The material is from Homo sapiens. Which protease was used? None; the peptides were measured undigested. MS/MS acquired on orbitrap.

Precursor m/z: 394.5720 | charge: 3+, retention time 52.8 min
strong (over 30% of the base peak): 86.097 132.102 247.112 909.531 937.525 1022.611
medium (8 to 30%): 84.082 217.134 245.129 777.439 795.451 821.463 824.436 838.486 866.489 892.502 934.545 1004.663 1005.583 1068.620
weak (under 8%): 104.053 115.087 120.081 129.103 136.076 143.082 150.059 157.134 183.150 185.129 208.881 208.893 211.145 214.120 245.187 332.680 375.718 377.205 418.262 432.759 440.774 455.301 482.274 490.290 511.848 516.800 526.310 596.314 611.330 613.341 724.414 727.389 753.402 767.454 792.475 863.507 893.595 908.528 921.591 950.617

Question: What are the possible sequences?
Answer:
#1 IPRDNKAAALL (99%)

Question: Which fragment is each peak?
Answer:
84.082  imm(K-NH3)
86.097  imm(L/I)
132.102  y1
183.150  a2
211.145  b2
214.120  int. AAA
245.187  y2
482.274  b4
516.800  b10-H2O++
596.314  b5
611.330  int. PRDNK
724.414  b6
767.454  a7
777.439  b7-H2O
795.451  b7
866.489  b8
909.531  a9
937.525  b9
1068.620  y10

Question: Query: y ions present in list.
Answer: y1, y2 and y10.

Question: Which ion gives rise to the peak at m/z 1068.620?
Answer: m/z 1068.620 is identified as y10, representing the last 10 residues (PRDNKAAALL), charge 1+.